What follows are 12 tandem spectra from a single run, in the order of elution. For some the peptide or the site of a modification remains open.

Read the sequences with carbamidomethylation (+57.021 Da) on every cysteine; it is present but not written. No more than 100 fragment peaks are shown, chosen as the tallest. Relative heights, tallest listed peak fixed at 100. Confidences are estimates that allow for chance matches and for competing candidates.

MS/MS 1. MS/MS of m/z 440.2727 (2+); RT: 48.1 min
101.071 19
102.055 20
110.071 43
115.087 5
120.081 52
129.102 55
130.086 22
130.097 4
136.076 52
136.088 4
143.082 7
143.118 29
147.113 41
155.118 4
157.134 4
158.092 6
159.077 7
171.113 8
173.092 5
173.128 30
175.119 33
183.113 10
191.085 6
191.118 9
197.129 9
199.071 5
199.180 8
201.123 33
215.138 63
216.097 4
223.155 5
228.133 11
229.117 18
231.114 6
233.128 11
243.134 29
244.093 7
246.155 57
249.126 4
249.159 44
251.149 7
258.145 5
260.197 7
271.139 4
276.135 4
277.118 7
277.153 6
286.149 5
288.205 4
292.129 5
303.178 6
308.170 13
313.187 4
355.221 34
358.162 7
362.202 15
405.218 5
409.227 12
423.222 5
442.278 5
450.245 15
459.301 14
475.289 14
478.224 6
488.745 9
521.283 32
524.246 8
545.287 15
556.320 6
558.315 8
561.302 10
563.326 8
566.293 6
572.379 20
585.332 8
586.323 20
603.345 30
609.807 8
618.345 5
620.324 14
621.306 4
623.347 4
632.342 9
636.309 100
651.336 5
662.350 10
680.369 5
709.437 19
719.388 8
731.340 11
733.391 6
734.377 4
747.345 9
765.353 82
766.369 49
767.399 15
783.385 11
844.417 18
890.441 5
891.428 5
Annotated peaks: [(129.102, "y1-H2O"), (110.071, "immonium H"), (147.113, "y1"), (355.221, "y6²⁺"), (521.283, "b5"), (143.118, "a2"), (130.086, "y1-NH3"), (572.379, "y5"), (709.437, "y6"), (308.170, "b3"), (171.113, "b2")]
Likeliest peptide: GIHNVLVK [unlikely]

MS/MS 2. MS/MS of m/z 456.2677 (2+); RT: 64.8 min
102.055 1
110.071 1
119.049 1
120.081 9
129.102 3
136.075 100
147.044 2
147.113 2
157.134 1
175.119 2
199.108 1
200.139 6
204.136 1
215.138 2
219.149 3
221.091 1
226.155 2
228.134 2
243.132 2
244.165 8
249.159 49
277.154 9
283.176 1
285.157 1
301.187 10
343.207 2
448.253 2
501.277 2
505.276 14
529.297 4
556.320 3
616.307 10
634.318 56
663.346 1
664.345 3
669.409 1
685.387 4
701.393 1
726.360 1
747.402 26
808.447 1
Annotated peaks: [(556.320, "y5"), (243.132, "b2"), (215.138, "a2"), (343.207, "y3"), (175.119, "y1"), (669.409, "y6"), (102.055, "a1")]
Likeliest peptide: ELLNVPAR [possible]
Likely also present: YLEGFGPK (2+, m/z 455.74): y1 147.113, y2 244.165, b2 277.154, y3 301.187, y4 448.253, y5 505.276, y6 634.318, y7 747.402

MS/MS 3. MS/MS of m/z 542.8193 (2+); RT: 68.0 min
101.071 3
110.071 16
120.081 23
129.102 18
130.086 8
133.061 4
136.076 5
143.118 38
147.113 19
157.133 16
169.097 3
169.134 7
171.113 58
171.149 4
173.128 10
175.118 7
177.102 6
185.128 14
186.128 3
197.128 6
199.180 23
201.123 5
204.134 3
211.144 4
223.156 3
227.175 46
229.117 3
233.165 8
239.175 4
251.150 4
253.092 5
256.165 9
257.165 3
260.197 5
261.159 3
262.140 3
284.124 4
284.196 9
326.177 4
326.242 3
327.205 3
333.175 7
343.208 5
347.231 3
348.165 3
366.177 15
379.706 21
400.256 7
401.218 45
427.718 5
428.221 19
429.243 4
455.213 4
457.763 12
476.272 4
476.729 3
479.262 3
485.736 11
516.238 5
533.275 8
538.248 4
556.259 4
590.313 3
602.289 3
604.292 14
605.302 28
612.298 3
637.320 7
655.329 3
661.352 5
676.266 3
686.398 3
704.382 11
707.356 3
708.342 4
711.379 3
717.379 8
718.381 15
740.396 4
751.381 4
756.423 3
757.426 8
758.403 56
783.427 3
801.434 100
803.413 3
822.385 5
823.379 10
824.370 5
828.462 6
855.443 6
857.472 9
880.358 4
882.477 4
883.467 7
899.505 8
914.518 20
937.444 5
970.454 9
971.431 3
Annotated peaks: [(801.434, "y7"), (171.113, "b2"), (401.218, "y7²⁺"), (143.118, "a2"), (914.518, "y8"), (147.113, "y1"), (129.102, "y1-H2O"), (457.763, "y8²⁺"), (704.382, "y6"), (284.196, "b3"), (130.086, "y1-NH3"), (455.213, "int. PVEE"), (556.259, "int. PVEET"), (476.272, "y4"), (655.329, "int. PVEETV"), (783.427, "y7-H2O"), (347.231, "y3")]
Likeliest peptide: AVLPVEETVK [likely]
Likely also present: LLVPAGTEGVK (2+, m/z 542.32): b2 227.175, b3 326.242, y6 590.313, y7 661.352, y8 758.403, y9 857.472

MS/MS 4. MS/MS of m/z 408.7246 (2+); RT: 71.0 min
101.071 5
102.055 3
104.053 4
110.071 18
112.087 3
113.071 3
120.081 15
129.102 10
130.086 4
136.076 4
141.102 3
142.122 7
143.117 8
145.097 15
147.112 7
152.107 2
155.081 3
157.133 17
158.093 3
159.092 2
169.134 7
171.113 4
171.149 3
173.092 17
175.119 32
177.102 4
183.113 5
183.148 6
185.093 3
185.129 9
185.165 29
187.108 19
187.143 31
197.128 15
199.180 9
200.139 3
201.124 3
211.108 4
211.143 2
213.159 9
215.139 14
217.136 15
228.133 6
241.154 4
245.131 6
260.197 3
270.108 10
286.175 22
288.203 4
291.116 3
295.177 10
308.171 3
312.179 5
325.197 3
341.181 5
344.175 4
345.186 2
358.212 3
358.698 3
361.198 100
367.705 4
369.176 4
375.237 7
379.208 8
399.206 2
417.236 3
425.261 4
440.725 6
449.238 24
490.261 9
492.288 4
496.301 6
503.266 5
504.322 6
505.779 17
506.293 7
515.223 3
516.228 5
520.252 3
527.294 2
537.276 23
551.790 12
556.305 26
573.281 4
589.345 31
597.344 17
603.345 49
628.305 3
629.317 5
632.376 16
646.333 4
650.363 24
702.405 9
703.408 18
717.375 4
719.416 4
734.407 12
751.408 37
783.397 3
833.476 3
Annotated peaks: no ion series assigned
Likeliest peptide: none found

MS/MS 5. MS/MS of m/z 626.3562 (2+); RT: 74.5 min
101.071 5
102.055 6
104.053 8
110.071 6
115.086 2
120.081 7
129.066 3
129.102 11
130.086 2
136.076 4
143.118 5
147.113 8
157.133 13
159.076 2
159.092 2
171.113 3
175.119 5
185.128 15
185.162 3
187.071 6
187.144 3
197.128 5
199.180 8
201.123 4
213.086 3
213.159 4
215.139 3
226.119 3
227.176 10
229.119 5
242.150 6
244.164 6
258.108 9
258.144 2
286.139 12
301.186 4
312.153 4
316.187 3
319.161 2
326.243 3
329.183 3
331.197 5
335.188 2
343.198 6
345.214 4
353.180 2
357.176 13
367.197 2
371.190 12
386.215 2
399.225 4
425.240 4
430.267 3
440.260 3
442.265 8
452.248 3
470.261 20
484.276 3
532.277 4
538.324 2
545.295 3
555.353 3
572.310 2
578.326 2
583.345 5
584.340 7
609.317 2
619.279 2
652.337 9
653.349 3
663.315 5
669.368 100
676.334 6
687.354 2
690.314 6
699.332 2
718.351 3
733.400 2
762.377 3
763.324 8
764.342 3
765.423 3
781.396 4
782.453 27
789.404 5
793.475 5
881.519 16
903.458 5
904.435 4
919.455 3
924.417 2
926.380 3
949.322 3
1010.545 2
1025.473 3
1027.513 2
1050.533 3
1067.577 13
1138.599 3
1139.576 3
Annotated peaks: no ion series assigned
Likeliest peptide: no reliable match
Part of the spectrum fits: DSM[+15.9949]NLMDVSPK (2+, m/z 626.78): y1 147.113, y2 244.164, y3 331.197, y4 430.267, y5 545.295, y6 676.334, y8 903.458

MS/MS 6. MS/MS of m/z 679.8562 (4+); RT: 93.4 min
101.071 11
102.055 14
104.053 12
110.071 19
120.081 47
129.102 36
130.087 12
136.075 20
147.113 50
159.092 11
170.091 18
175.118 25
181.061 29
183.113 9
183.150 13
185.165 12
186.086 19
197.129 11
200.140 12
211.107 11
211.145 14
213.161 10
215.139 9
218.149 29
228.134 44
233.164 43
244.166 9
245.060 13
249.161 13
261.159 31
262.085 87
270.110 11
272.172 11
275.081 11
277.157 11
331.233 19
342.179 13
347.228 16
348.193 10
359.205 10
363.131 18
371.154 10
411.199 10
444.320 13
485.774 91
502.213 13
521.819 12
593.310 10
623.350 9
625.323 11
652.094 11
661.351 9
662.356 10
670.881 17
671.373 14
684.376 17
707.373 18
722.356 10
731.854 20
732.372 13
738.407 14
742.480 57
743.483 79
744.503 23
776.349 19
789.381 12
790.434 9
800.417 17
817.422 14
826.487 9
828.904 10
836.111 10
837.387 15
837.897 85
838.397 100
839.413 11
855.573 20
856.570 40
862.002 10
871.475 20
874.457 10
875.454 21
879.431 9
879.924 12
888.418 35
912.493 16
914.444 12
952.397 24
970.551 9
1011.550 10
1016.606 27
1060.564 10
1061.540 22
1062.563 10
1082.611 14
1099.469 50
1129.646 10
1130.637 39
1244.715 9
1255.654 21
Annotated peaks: [(485.774, "y8²⁺"), (175.118, "y1"), (110.071, "immonium H"), (707.373, "y12²⁺"), (800.417, "y13²⁺"), (102.055, "immonium E"), (211.145, "b2"), (183.150, "a2"), (159.092, "immonium W"), (101.071, "immonium Q"), (836.111, "y22³⁺"), (1060.564, "y18²⁺"), (970.551, "y8")]
Likeliest peptide: IPGDTIAAQLHWLNTDPKGDELRR [likely]
Likely also present: INNCIGQILLAK (2+, m/z 678.89): y1 147.113, y2 218.149, b2 228.134, y3 331.233, b3 342.179, y4 444.320, b4 502.213, y7 742.480, y8 855.573, y10 1129.646

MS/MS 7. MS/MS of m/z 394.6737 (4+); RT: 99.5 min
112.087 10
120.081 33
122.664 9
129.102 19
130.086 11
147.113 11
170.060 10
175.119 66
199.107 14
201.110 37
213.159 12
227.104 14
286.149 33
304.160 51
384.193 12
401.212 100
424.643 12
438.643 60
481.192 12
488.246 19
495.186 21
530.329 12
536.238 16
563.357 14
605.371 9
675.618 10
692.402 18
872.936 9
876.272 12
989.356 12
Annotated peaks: no ion series assigned
Likeliest peptide: no confident match

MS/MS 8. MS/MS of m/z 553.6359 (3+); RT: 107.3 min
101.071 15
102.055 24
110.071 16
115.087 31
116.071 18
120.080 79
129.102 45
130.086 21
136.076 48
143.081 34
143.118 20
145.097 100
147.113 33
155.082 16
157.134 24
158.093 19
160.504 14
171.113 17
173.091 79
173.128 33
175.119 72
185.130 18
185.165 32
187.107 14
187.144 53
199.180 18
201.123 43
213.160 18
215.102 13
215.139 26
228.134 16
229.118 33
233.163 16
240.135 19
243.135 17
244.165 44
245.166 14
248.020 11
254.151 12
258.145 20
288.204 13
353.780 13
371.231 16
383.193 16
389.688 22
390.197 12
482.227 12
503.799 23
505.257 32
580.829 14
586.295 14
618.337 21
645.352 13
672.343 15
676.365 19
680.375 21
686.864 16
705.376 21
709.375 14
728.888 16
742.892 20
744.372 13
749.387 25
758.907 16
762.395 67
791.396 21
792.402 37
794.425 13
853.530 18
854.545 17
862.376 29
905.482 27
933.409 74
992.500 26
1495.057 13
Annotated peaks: no ion series assigned
Likeliest peptide: no reliable match

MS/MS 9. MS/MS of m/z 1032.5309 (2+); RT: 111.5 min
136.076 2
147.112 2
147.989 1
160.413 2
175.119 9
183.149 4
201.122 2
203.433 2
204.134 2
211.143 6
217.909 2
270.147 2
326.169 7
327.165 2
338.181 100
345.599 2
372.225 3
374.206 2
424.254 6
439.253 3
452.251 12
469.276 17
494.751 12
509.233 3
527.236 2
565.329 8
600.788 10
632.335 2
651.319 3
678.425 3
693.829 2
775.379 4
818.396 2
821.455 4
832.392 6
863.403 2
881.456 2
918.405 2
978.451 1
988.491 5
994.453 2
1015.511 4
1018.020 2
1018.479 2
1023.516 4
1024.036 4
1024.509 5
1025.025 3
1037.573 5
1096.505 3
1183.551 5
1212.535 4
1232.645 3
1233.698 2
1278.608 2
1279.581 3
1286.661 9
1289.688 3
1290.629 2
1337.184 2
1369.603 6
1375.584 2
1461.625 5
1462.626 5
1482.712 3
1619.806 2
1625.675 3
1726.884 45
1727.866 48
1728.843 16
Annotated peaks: no ion series assigned
Likeliest peptide: no confident match

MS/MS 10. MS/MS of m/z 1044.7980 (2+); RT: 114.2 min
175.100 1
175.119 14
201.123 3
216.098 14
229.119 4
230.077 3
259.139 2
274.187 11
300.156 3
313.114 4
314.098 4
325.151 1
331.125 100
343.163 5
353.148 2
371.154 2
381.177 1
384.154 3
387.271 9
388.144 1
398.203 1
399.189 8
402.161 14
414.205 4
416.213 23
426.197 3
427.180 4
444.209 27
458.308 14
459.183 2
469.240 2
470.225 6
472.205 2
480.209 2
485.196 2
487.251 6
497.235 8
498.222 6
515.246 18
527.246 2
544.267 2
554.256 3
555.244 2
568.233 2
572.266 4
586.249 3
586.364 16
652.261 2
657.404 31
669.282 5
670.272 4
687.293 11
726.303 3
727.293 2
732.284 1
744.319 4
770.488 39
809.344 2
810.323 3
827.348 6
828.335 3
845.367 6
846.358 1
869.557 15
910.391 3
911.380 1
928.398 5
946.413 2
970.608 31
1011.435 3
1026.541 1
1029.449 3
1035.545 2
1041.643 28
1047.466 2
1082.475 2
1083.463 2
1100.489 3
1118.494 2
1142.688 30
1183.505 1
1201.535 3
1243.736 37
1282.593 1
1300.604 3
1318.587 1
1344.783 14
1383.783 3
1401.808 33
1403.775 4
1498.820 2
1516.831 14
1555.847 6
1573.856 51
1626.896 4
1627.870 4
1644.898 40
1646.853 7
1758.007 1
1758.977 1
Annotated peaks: no ion series assigned
Likeliest peptide: unknown
Part of the spectrum fits: TNDIAGDGTTTATVLAQAIVR (2+, m/z 1044.55): y1 175.119, b2 216.098, y2 274.187, b3 331.125, y3 387.271, b4 444.209, y4 458.308, b5 515.246, b6 572.266, y5 586.364, y6 657.404, b7 687.293, b8 744.319, y7 770.488, b9 845.367, y8 869.557, b10 946.413, y9 970.608, y10 1041.643, b11 1047.466, b12 1118.494, y11 1142.688, y12 1243.736, y13 1344.783, y14 1401.808, y15 1516.831, y16 1573.856, y17 1644.898

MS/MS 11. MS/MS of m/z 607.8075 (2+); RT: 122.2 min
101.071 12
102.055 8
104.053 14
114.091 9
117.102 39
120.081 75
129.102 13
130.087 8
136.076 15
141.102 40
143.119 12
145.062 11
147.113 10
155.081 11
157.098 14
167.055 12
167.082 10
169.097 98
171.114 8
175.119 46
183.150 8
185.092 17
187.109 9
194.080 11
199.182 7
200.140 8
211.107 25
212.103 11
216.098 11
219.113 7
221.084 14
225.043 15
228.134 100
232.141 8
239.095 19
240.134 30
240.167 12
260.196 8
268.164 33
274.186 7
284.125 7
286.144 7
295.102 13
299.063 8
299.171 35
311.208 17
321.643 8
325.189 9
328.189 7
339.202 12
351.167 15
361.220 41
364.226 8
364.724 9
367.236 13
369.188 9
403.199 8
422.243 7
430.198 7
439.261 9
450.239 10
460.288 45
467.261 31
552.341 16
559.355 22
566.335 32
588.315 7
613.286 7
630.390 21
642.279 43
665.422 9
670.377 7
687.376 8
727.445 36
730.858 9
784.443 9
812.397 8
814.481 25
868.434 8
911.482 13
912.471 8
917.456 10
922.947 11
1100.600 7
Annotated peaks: no ion series assigned
Likeliest peptide: not identified

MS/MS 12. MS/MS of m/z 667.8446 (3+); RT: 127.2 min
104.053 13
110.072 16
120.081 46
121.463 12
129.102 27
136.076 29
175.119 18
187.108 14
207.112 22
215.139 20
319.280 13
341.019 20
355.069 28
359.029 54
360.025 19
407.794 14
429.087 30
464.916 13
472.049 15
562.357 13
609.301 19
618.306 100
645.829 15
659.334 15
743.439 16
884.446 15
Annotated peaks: no ion series assigned
Likeliest peptide: unidentified

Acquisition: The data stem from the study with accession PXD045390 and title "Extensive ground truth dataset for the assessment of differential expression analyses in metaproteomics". The protease used was trypsin. MS instrument: Orbitrap Exploris 480 | fragmentation: HCD.